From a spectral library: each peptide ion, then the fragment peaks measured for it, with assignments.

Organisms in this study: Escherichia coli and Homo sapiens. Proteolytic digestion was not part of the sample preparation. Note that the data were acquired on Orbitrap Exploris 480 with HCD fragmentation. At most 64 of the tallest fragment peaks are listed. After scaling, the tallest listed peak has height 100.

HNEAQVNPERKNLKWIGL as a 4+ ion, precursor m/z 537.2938
110.071  48 immonium H, 120.081  57, 129.066  10, 129.102  100, 130.066  7, 132.102  23 y1, 136.076  50, 143.118  13,
159.092  16 immonium W, 165.055  8, 173.129  22, 182.081  13, 183.113  12, 189.124  11 y2, 200.140  8, 201.124  10,
214.119  9, 226.119  7, 243.133  7, 252.109  19 b2, 272.176  12, 290.627  11 b5^2, 300.171  8, 381.152  22 b3,
451.938  8 y11^3, 452.190  50 b4, 452.278  8, 469.215  28, 487.784  18, 526.805  16, 528.312  11, 528.807  7,
569.339  10, 575.319  9, 580.247  77 b5, 583.348  28, 594.329  9, 601.081  22, 601.329  18, 601.568  7,
611.862  8, 612.358  9, 616.393  7, 626.351  7, 628.422  11, 630.847  14, 631.099  11, 637.847  13,
638.100  11, 640.366  14, 651.324  7 a6, 653.354  7 b16^3, 668.885  9 y11-17^2, 677.406  81 y11^2, 679.316  22 b6, 725.911  9 y12-17^2,
734.428  32 y12^2, 739.911  11, 775.422  8, 783.960  9 y13^2, 784.462  10 y13^2 isotope, 803.419  11, 845.466  7, 866.525  12
Confidence: secure, 99%

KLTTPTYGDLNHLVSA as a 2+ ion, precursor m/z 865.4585
110.071  96 immonium H, 129.102  69, 167.118  5, 177.087  8 y2, 185.128  14, 197.165  9, 213.160  5 internal-LV, 224.176  7 b2-18,
242.186  19 b2, 251.150  8 internal-HL, 343.234  15 b3, 365.191  5 internal-LNH, 408.261  14, 416.287  9 a4, 426.271  18 b4-18, 444.282  25 b4,
526.298  11 y5, 640.335  8 y6, 648.834  12, 650.326  5, 657.346  41, 662.338  10 b12-18^2, 662.835  14 b12-17^2, 671.344  100 b12^2,
705.378  8, 705.877  8, 713.888  32, 718.881  9 b13-18^2, 719.378  13 b13-17^2, 727.885  59 b13^2, 761.344  6, 763.426  8,
768.913  7 b14-17^2, 777.421  38 b14^2, 777.920  39 b14^2 isotope, 805.445  7 b7, 811.931  7 b15-18^2, 812.431  9 b15-18^2 isotope, 820.936  8 b15^2, 821.435  9 b15^2 isotope,
856.457  6 precursor-18^2, 856.951  9 precursor-17^2, 898.403  15, 925.474  8 y9, 977.493  15 b9, 1011.489  21, 1088.540  6 y10, 1090.575  11 b10,
1100.505  6, 1110.557  22, 1112.549  8, 1186.609  7 b11-18, 1187.604  8 b11-17, 1189.587  6 y11, 1197.590  7, 1204.622  75 b11,
1213.590  10, 1269.621  8 y12-17, 1286.638  53 y12, 1312.655  8, 1313.661  8, 1341.680  12 b12, 1387.688  10 y13, 1488.736  17 y14
Confidence: secure, 99%

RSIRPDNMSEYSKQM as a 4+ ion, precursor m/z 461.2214
110.071  26, 120.081  18, 129.102  86, 130.050  8, 133.061  20, 134.045  11, 134.993  8, 136.076  100 immonium Y,
155.118  6, 167.094  6, 173.129  29, 183.149  8, 186.124  10, 187.144  16, 195.088  22, 195.113  7,
201.123  14, 215.139  18, 216.134  16, 217.082  11, 243.135  10, 247.107  7, 260.107  8 y2-18, 261.088  7 y2-17,
278.116  7 y2, 312.156  8, 330.167  8, 348.173  7, 359.028  10, 363.208  30 b6^2, 406.214  9 y3, 420.228  70 b7^2,
428.910  9, 429.089  13, 441.749  10, 443.249  11, 444.226  7, 451.742  8, 454.925  18, 471.750  26,
485.748  25 b8^2, 493.243  16 y4, 507.254  8 internal-YSKQ, 515.264  14, 520.259  22 b9-18^2, 529.263  22 b9^2, 536.309  7, 558.833  10,
566.859  16, 577.335  7, 579.787  25, 583.820  9, 593.785  48 b10^2, 594.780  7, 623.879  8, 624.378  9,
625.345  8, 633.873  7, 634.342  28, 656.302  11 y5, 657.287  7, 708.381  17 b6-17, 726.395  9, 825.458  11
Confidence: secure, 99%

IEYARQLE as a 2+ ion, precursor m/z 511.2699
110.071  26, 115.087  5, 118.086  6, 120.081  18, 121.032  4, 129.067  4, 129.102  100, 130.050  4 y1-18,
134.993  35, 136.076  26 immonium Y, 143.118  4, 148.061  8 y1, 153.004  16, 156.077  7, 159.092  5, 168.999  4,
175.119  5, 183.149  5, 186.124  5, 188.071  4, 189.124  5, 197.128  5, 199.108  3, 200.138  3,
201.124  10, 205.035  9, 215.139  35 a2, 227.102  3, 237.007  6, 240.134  6, 243.134  23 b2, 244.213  4,
267.113  3, 285.157  3, 331.698  9, 345.696  4, 364.237  4, 374.156  7, 402.238  4, 407.254  5,
437.737  4, 462.236  7, 506.798  3, 519.261  6, 545.307  5 y4, 549.315  6, 604.363  4, 616.344  18 y5,
632.356  4, 633.341  4 b5, 655.388  4, 666.323  7, 690.397  6, 701.376  4, 733.402  4 a6, 737.385  6,
761.398  9 b6, 779.406  88 y6, 794.422  10, 803.475  4, 874.489  3 b7, 890.436  6 y7-18, 908.448  43 y7, 922.468  8
Confidence: secure, 99%